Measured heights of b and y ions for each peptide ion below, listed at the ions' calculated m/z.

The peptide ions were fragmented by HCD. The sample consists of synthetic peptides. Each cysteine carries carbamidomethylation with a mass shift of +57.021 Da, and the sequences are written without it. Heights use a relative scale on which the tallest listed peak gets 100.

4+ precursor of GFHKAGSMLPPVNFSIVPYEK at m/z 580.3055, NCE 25
(147.113) 11 y1
(205.097) 85 b2
(229.119) 5 b7 3+
(268.639) 9 y4 2+
(276.155) 4 y2
(318.174) 6 y5 2+
(342.156) 3 b3
(342.845) 13 b10 3+
(375.195) 10 b11 3+
(408.218) 22 b12 3+
(439.219) 2 y3
(446.233) 7 b13 3+
(465.237) 47 b9 2+
(470.251) 3 b4
(491.766) 10 y8 2+
(495.255) 10 b14 3+
(513.763) 57 b10 2+
(524.266) 10 b15 3+
(536.271) 100 y4
(548.787) 5 y9 2+
(561.961) 4 b16 3+
(562.289) 30 b11 2+
(598.322) 7 y10 2+
(611.824) 54 b12 2+
(635.340) 58 y5
(668.845) 99 b13 2+
(695.374) 7 y12 2+
(742.379) 20 b14 2+
(748.424) 45 y6
(751.916) 19 y13 2+
(785.895) 19 b15 2+
(817.437) 14 y14 2+
(835.456) 54 y7
(842.437) 7 b16 2+
(929.466) 19 b9
(982.524) 13 y8
(1096.567) 5 y9

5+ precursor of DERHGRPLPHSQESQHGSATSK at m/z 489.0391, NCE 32
(147.113) 46 y1
(234.145) 22 y2
(321.170) 14 b8 3+
(335.193) 7 y3
(344.175) 19 y7 2+
(376.183) 8 b6 2+
(399.207) 16 b10 3+
(406.230) 8 y4
(428.218) 14 b11 3+
(470.904) 11 b12 3+
(481.252) 100 b8 2+
(493.262) 39 y5
(513.919) 30 b13 3+
(516.241) 22 y10 2+
(529.778) 37 b9 2+
(542.929) 22 b14 3+
(550.283) 90 y6
(564.276) 17 y16 3+
(580.271) 18 y11 2+
(585.615) 23 b15 3+
(598.308) 52 b10 2+
(623.787) 22 y12 2+
(650.309) 11 b17 3+
(687.342) 17 y7
(770.374) 9 b13 2+
(813.890) 9 b14 2+
(877.919) 12 b15 2+
(1031.475) 6 y10

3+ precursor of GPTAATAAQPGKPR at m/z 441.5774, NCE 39
(155.081) 37 b2
(175.119) 12 y1
(256.129) 6 b3
(272.172) 14 y2
(277.674) 17 y5 2+
(327.166) 4 b4
(398.203) 4 b5
(457.288) 12 y4
(554.341) 100 y5
(682.399) 9 y6
(753.437) 19 y7
(824.474) 13 y8
(925.521) 8 y9
(996.559) 6 y10

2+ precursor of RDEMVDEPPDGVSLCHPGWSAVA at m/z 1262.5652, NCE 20
(272.135) 10 b2
(687.346) 58 y7
(746.314) 100 b6
(824.405) 10 y8
(875.356) 75 b7
(1089.473) 21 b19 2+
(1132.989) 12 b20 2+
(1168.507) 30 b21 2+
(1184.489) 91 b10
(1184.515) 91 y22 2+
(1218.041) 90 b22 2+
(1340.642) 62 y13
(1649.774) 30 y16
(1778.817) 33 y17
(1837.784) 25 b16

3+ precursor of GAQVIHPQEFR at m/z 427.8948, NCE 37
(129.066) 18 b2
(175.119) 12 y1
(226.119) 10 y3 2+
(257.124) 4 b3
(322.187) 24 y2
(338.674) 11 y5 2+
(407.204) 9 y6 2+
(451.230) 6 y3
(463.746) 1 y7 2+
(513.280) 1 y8 2+
(579.289) 12 y4
(676.341) 100 y5
(813.400) 12 y6
(926.484) 6 y7

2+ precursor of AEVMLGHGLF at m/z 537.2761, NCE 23
(166.086) 76 y1
(201.087) 100 b2
(279.170) 3 y2
(300.155) 55 b3
(336.192) 3 y3
(387.702) 3 y7 2+
(398.195) 3 b8 2+
(437.236) 49 y8 2+
(454.737) 10 b9 2+
(473.251) 7 y4
(501.758) 4 y9 2+
(530.272) 48 y5
(544.280) 13 b5
(643.356) 50 y6
(738.360) 4 b7
(774.397) 98 y7
(795.382) 9 b8
(873.465) 98 y8
(908.466) 72 b9
(1002.508) 3 y9

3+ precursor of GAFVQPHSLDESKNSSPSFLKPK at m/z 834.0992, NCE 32
(147.113) 5 y1
(244.166) 43 y2
(276.134) 62 b3
(372.261) 9 y3
(375.203) 37 b4
(485.345) 3 y4
(503.261) 5 b5
(616.854) 5 y11 2+
(660.370) 8 y12 2+
(724.891) 4 y13 2+
(737.373) 5 b7
(816.498) 20 y7
(842.900) 3 b16 2+
(882.462) 9 y16 2+
(903.530) 8 y8
(934.942) 4 b18 2+
(950.992) 8 y17 2+
(999.518) 100 y18 2+
(1052.516) 6 b10
(1063.547) 6 y19 2+
(1104.605) 15 y10
(1113.082) 11 y20 2+
(1129.066) 5 b21 2+
(1181.559) 7 b11
(1186.616) 5 y21 2+
(1232.700) 4 y11
(1268.591) 4 b12

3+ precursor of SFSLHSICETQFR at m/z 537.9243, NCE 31
(175.119) 25 y1
(235.108) 28 b2
(322.187) 10 y2
(420.687) 8 y6 2+
(450.246) 17 y3
(551.294) 36 y4
(572.283) 9 b5
(589.275) 77 y9 2+
(645.817) 7 y10 2+
(680.336) 54 y5
(689.333) 100 y11 2+
(762.867) 8 y12 2+
(840.367) 36 y6
(953.451) 12 y7
(1040.483) 41 y8

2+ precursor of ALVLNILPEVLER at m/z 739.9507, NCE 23
(185.128) 26 b2
(284.197) 45 b3
(397.281) 16 b4
(417.246) 3 y3
(511.324) 21 b5
(598.356) 10 y10 2+
(624.408) 34 b6
(645.357) 4 y5
(647.890) 14 y11 2+
(737.492) 23 b7
(742.409) 100 y6
(855.493) 79 y7
(968.578) 27 y8
(1082.620) 42 y9
(1195.704) 19 y10

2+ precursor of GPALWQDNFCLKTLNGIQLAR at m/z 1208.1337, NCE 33
(155.081) 20 b2
(175.119) 30 y1
(226.119) 74 b3
(246.156) 12 y2
(339.203) 15 b4
(487.299) 19 y4
(525.282) 22 b5
(657.404) 100 y6
(768.367) 9 b7
(771.447) 19 y7
(884.531) 15 y8
(985.579) 42 y9
(1113.674) 15 y10
(1226.758) 15 y11
(1386.789) 14 y12
(1762.927) 12 y15
(1890.985) 9 y16